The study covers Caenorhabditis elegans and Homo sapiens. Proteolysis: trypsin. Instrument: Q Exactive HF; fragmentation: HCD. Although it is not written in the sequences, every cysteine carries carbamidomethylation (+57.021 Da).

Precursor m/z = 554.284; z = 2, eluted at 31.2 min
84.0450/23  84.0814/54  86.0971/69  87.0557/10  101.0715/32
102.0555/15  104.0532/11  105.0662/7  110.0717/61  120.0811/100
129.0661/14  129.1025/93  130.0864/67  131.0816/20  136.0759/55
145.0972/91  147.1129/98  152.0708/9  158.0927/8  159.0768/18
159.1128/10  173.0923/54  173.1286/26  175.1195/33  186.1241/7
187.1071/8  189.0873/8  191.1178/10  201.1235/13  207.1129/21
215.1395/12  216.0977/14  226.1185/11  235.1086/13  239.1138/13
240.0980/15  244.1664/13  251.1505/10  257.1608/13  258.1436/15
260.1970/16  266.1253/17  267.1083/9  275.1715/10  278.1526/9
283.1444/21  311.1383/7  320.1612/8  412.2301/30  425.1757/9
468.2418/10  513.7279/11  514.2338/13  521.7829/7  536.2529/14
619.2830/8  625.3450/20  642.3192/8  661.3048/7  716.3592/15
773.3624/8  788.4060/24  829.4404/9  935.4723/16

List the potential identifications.
TAFYNVHQK
Reliability: 99%

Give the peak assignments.
84.0450 → imm Q-17
84.0814 → imm K-17
87.0557 → imm N
101.0715 → imm Q
110.0717 → imm H
120.0811 → imm F
129.1025 → y1-18
130.0864 → y1-17
136.0759 → imm Y
145.0972 → a2
147.1129 → y1
173.0923 → b2
257.1608 → y2-18
258.1436 → y2-17
266.1253 → int HQ
275.1715 → y2
283.1444 → int FY-28
311.1383 → int FY
320.1612 → b3
412.2301 → y3
468.2418 → y7^2
625.3450 → y5
788.4060 → y6
935.4723 → y7

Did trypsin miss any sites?
It has none.

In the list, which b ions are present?
b2 and b3.